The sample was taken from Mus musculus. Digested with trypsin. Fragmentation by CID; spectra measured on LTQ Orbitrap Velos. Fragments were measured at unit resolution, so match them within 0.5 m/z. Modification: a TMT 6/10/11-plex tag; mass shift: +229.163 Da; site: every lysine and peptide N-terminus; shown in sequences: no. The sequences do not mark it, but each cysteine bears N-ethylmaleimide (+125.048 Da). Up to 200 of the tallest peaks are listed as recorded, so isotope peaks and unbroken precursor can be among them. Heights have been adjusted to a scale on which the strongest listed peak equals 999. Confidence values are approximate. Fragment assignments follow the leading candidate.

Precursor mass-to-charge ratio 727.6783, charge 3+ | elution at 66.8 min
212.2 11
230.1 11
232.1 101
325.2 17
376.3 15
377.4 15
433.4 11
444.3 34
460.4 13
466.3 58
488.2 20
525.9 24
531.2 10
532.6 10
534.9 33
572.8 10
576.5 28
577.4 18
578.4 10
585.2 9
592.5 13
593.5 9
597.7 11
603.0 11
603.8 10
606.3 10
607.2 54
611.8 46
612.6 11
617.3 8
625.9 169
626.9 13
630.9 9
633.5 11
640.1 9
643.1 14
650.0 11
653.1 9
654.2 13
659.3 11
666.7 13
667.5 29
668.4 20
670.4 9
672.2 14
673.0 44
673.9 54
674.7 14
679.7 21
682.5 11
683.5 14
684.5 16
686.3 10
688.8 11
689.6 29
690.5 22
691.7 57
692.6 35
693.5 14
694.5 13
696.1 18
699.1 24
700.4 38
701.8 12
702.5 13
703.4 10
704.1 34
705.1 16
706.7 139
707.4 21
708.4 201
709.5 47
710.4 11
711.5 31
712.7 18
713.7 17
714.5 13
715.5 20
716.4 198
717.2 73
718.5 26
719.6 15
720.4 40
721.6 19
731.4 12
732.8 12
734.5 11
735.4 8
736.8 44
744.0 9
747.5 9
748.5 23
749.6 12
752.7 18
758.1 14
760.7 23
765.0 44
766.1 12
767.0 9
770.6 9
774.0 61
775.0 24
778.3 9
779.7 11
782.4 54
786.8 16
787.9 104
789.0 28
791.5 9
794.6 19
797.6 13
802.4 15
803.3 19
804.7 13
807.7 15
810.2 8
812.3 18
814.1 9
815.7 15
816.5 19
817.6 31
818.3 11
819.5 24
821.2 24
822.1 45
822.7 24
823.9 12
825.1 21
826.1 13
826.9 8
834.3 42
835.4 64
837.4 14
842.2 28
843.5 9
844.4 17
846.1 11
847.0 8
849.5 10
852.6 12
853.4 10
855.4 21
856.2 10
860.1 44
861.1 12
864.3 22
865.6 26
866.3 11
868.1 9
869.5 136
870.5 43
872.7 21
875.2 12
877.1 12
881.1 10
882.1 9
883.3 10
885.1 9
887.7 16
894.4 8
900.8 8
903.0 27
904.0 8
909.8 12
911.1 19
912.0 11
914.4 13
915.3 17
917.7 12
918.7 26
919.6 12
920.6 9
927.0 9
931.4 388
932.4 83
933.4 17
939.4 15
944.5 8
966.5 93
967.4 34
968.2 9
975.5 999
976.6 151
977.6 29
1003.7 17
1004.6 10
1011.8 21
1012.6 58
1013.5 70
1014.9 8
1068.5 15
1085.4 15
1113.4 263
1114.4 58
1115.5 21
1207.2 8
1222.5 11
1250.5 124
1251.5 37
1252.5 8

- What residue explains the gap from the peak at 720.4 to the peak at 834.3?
  The gap equals 113.9 and corresponds to asparagine (N), which has a residue mass of 114.0.

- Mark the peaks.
  232.1	y2
444.3	y4
466.3	y8(2+)
534.9	y9(2+)
607.2	y5
625.9	b7(2+)
673.9	y11(2+)
720.4	y6
787.9	b10(2+)
834.3	y7
835.4	b4
869.5	b11(2+)
903.0	y14(2+)
931.4	y8
932.4	y8+i
966.5	b5 or b13-H2O(2+)
975.5	b13(2+)
1113.4	b6
1114.4	b6+i
1250.5	b7
1251.5	b7+i

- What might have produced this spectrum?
  FTCEMFHPNIYPDGR
Match probability: 0.99

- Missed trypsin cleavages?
  Zero.